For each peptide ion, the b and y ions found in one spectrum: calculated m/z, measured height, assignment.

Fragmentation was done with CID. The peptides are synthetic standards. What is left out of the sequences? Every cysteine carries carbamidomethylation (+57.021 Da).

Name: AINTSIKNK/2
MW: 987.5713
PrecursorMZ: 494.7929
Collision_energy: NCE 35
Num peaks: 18
147.113 59 y1
185.128 163 b2
261.156 227 y2
295.187 34 y5^2
299.171 90 b3
345.711 58 y6^2
389.251 165 y3
400.219 96 b4
402.732 999 y7^2
459.274 262 y8^2
502.335 107 y4
589.367 406 y5
600.335 70 b6
690.414 311 y6
728.430 75 b7
804.457 660 y7
842.473 154 b8
917.541 5 y8

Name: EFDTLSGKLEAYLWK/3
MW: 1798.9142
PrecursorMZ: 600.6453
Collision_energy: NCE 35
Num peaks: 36
277.118 17 b2
305.173 40 y4^2
333.192 218 y2
340.692 66 y5^2
392.145 5 b3
405.213 60 y6^2
439.716 10 b8^2
446.276 188 y3
461.755 145 y7^2
493.193 11 b4
496.258 11 b9^2
525.803 253 y8^2
554.313 553 y9^2
560.780 37 b10^2
596.298 2 b11^2
606.277 5 b5
609.340 313 y4
654.372 999 y11^2
677.830 19 b12^2
680.377 634 y5
693.309 20 b6
704.895 349 y12^2
734.372 21 b13^2
750.330 20 b7
762.409 514 y13^2
809.419 527 y6
827.412 7 b14^2
835.943 34 y14^2
878.425 4 b8
922.503 325 y7
991.509 3 b9
1050.598 11 y8
1107.620 1 y9
1120.552 1 b10
1191.589 2 b11
1354.652 1 b12

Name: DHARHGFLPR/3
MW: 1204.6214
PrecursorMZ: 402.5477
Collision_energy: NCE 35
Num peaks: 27
127.050 1 b2^2
175.119 101 y1
193.132 3 y3^2
240.619 13 b4^2
253.093 277 b2
266.666 4 y4^2
272.172 80 y2
295.176 64 y5^2
309.149 69 b5^2
324.130 148 b3
337.660 99 b6^2
363.706 140 y6^2
385.256 310 y3
411.194 49 b7^2
441.756 110 y7^2
467.736 69 b8^2
477.275 999 y8^2
480.231 36 b4
516.262 19 b9^2
532.324 65 y4
545.805 10 y9^2
589.346 154 y5
617.290 23 b5
674.312 3 b6
726.405 21 y6
821.380 1 b7
934.464 1 b8

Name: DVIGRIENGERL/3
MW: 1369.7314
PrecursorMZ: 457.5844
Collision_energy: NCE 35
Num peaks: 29
132.102 6 y1
209.126 1 y3^2
215.103 117 b2
271.158 1 b5^2
288.203 1 y2
294.659 4 y5^2
328.187 26 b3
359.180 2 y6^2
385.208 3 b4
392.222 15 b7^2
415.722 2 y7^2
417.246 3 y3
449.243 6 b8^2
474.267 6 y4
477.754 1 b9^2
493.773 5 y8^2
522.283 287 y9^2
541.309 3 b5
542.275 1 b10^2
578.825 999 y10^2
588.310 14 y5
620.326 336 b11^2
628.359 1 y11^2
654.393 2 b6
717.353 1 y6
783.436 3 b7
830.437 1 y7
897.479 1 b8
954.500 1 b9

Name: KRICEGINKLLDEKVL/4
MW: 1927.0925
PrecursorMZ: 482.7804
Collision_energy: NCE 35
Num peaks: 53
143.105 3 b2^2
180.136 6 y3^2
186.778 8 b4^3
229.792 3 b5^3
231.170 84 y2
244.658 13 y4^2
279.663 7 b4^2
285.203 25 b2
286.494 9 b7^3
302.171 16 y5^2
324.508 4 b8^3
344.184 46 b5^2
358.713 78 y6^2
359.265 65 y3
367.206 21 b9^3
395.580 210 y10^3
404.901 278 b10^3
414.587 16 y11^3
415.255 167 y7^2
429.237 104 b7^2
486.258 42 b8^2
488.308 125 y4
510.945 25 y13^3
523.952 42 b13^3
536.324 229 y9^2
548.639 103 y14^3
550.306 552 b9^2
558.318 15 b4
566.650 426 b14^3
592.866 165 y10^2
599.673 999 b15^3
600.673 472 y15^3
603.335 379 y5
606.848 227 b10^2
621.377 428 y11^2
663.390 61 b11^2
685.898 119 y12^2
687.361 54 b5
716.419 387 y6
720.903 157 b12^2
744.382 13 b6
765.913 20 y13^2
785.424 242 b13^2
822.455 4 y14^2
829.503 52 y7
849.472 62 b14^2
857.466 24 b7
899.006 1 b15^2
900.506 1 y15^2
957.598 4 y8
971.509 24 b8
1099.604 1 b9
1184.725 1 y10